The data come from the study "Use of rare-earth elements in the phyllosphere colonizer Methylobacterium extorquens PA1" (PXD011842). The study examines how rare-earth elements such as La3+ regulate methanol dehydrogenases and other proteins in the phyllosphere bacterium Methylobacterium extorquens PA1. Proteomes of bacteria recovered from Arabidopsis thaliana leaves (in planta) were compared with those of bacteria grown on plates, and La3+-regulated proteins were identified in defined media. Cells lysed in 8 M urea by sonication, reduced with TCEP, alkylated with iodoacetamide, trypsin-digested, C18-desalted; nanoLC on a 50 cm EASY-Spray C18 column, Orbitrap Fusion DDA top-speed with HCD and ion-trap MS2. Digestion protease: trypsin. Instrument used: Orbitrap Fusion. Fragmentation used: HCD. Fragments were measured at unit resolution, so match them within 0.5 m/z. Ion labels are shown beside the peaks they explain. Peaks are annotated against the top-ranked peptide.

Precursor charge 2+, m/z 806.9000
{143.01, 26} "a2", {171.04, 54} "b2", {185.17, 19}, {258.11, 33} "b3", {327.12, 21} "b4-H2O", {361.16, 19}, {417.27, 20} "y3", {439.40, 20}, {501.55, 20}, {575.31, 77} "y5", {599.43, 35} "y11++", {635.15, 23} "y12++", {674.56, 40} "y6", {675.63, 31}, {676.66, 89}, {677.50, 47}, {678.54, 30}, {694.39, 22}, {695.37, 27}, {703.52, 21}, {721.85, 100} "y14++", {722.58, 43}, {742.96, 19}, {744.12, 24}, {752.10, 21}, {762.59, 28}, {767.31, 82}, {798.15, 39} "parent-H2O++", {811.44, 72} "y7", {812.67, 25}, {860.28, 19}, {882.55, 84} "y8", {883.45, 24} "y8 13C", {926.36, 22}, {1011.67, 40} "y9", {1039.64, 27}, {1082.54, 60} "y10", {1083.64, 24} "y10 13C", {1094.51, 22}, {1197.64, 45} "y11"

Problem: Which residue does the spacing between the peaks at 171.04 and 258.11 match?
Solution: Taking the difference yields 87.07, in agreement with serine (S), residue mass 87.03.

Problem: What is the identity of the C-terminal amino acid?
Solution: R = arginine.

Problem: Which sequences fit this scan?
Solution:
1) GLSSADAEAHVASLER (confidence 0.99)

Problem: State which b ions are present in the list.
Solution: b2 and b3.

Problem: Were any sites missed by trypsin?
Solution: The peptide contains none.